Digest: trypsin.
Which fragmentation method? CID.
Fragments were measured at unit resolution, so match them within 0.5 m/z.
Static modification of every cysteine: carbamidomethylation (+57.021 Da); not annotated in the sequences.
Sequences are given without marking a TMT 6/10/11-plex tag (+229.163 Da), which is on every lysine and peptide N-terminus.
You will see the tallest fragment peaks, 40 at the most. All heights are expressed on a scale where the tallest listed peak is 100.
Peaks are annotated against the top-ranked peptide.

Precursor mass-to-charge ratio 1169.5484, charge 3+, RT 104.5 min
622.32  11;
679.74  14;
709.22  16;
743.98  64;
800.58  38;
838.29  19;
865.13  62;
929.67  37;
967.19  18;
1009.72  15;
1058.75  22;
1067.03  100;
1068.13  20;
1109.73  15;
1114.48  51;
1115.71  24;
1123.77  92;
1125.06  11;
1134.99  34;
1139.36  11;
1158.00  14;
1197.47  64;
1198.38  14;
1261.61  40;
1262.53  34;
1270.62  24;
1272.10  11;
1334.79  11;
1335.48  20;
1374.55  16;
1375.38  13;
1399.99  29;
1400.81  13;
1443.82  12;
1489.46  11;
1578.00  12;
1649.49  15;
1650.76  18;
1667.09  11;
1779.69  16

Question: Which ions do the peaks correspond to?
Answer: 622.32 (y5), 679.74 (b8 2+), 709.22 (y6), 743.98 (b9 2+), 800.58 (b10 2+), 838.29 (y7), 865.13 (b11 2+), 929.67 (b12 2+), 967.19 (y8), 1009.72 (b13 2+), 1067.03 (b14 2+), 1114.48 (y9), 1123.77 (b15 2+), 1139.36 (y18 2+), 1197.47 (b16 2+), 1261.61 (y10), 1262.53 (y10 isotope), 1270.62 (b17 2+), 1335.48 (b18 2+), 1374.55 (y11), 1375.38 (y11 isotope), 1399.99 (b19 2+), 1489.46 (y12), 1649.49 (y13), 1667.09 (b24 2+)

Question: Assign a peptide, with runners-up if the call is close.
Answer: EKPACNAQELEECDIFFEESSSLCR - 99%

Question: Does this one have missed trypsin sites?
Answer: Missed sites: 0.

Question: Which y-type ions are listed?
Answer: y5, y6, y7, y8, y9, y10, y11, y12, y13 and y18.